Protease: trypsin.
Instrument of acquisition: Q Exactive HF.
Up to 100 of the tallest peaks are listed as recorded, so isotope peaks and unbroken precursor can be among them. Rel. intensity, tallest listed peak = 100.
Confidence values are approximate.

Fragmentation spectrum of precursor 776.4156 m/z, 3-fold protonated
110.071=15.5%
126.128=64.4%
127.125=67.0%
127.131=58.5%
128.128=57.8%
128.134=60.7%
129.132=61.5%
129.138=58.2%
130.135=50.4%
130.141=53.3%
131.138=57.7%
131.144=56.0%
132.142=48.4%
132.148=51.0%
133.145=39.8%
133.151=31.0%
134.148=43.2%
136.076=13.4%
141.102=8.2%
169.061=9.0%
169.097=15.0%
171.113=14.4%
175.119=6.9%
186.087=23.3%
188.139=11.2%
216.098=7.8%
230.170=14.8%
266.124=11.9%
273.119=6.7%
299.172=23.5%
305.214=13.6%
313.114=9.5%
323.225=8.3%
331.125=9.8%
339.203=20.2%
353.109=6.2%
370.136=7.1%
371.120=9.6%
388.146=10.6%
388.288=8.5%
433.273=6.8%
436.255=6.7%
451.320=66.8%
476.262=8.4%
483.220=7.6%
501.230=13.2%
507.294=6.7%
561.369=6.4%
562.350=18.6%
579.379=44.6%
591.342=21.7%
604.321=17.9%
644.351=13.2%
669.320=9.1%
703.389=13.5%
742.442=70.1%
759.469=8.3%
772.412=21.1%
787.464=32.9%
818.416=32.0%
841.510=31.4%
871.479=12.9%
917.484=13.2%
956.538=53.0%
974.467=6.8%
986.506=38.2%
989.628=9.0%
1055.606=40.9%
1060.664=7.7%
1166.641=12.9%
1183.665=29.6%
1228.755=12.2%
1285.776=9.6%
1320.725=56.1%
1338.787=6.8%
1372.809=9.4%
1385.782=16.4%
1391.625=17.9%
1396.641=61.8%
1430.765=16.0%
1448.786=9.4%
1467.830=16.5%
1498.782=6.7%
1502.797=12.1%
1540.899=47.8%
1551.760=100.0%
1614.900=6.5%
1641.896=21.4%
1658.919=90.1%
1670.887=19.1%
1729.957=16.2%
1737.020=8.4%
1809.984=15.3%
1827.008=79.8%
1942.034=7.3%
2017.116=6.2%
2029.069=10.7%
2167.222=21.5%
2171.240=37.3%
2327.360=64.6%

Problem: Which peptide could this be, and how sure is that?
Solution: LGQSDPAPLQHQVDVYQK[TMTpro] (99%)

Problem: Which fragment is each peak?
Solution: 451.320 is y(1) | 579.379 is y(2) | 742.442 is y(3) | 841.510 is y(4) | 956.538 is y(5) | 1055.606 is y(6) | 1183.665 is y(7) | 1320.725 is y(8) | 1448.786 is y(9) | 1658.919 is y(11) | 1729.957 is y(12) | 1827.008 is y(13) | 1942.034 is y(14) | 2029.069 is y(15) | 171.113 is b(2) | 299.172 is b(3) | 501.230 is b(5) | 669.320 is b(7) | 561.369 is y(2)-H2O | 562.350 is y(2)-NH3 | 1166.641 is y(7)-NH3 | 1430.765 is y(9)-H2O | 1641.896 is y(11)-NH3 | 1809.984 is y(13)-NH3 | 483.220 is b(5)-H2O | 141.102 is int PA-CO | 169.097 is int PA | 186.087 is int GQ | 216.098 is int QS | 266.124 is int QH | 273.119 is int GQS | 313.114 is int QSD-H2O | 331.125 is int QSD | 339.203 is int PLQ | 388.146 is int GQSD | 476.262 is int PLQH | 507.294 is int PAPLQ | 604.321 is int PLQHQ | 644.351 is int PAPLQH | 703.389 is int PLQHQV | 110.071 is immonium H | 136.076 is immonium Y | 305.214 is tag ion | 126.128 is reporter ion | 127.125 is reporter ion | 127.131 is reporter ion | 128.128 is reporter ion | 128.134 is reporter ion | 129.132 is reporter ion | 129.138 is reporter ion | 130.135 is reporter ion | 130.141 is reporter ion | 131.138 is reporter ion | 131.144 is reporter ion | 132.142 is reporter ion | 132.148 is reporter ion | 133.145 is reporter ion | 133.151 is reporter ion | 134.148 is reporter ion

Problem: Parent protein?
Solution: Transketolase (Tkt, P50137), residues 187 to 204.